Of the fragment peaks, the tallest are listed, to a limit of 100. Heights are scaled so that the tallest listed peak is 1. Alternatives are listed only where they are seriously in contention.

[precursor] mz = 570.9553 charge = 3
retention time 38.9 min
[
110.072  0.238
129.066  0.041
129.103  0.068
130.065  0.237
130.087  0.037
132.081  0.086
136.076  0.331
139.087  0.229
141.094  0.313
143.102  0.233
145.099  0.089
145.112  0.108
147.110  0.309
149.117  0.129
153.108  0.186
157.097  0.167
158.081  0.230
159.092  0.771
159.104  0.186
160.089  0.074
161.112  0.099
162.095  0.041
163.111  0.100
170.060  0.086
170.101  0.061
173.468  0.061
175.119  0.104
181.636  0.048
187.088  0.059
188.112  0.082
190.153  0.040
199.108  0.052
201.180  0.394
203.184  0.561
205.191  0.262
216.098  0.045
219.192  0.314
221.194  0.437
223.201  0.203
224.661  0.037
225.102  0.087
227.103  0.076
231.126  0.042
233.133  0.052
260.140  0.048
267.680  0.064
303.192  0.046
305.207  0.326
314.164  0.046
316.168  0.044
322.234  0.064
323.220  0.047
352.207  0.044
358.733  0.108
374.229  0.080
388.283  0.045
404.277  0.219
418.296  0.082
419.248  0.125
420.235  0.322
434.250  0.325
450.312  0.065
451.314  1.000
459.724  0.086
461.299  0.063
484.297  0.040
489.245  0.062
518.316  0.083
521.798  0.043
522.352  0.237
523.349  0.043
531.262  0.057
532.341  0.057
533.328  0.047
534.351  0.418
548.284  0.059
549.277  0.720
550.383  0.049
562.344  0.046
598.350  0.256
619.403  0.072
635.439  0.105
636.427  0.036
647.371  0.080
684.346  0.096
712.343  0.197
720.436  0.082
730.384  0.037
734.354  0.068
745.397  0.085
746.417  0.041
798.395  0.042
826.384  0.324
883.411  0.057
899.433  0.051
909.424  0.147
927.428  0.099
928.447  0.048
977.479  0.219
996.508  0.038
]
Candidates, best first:
1) [iTRAQ8plex]-EDYNTWM[Oxidation]K[iTRAQ8plex] (confident)
Modified residues: an iTRAQ 8-plex tag on the N-terminus, oxidation on M7 and an iTRAQ 8-plex tag on K8 | Molecular formula: C62[13C]14H115N17[15N]2O23S | Calculated mass: 1709.8544 Da | Cleavages seen: 7 of 7 | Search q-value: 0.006 | Measured neutral mass: 1709.844 Da | Stretches of unproven order: none
Peak annotations: y1 451.314, Imm-W 159.092, b2 549.277, y2-CH4SO 534.351, Imm-Y 136.076, cleaved tag 305.207, b1 434.250, b4 826.384, y2 598.350, b3 712.343, b5-H2O 909.424, b5 927.428, a3 684.346, b2-H2O 531.262, a5 899.433

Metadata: The sample was prepared from Sus scrofa domesticus. Sample conditions: run type: fraction series; strain: Duroc x Landrace x Large White crossbred; material: longissimus dorsi skeletal muscle; multiplexed diets: control (1.31% lysine), lysine deficiency (0.83% lysine), lysine rescue, pooled reference; fraction: 8. Protease for the digest: trypsin. MS/MS on Orbitrap Fusion, fragmentation by HCD.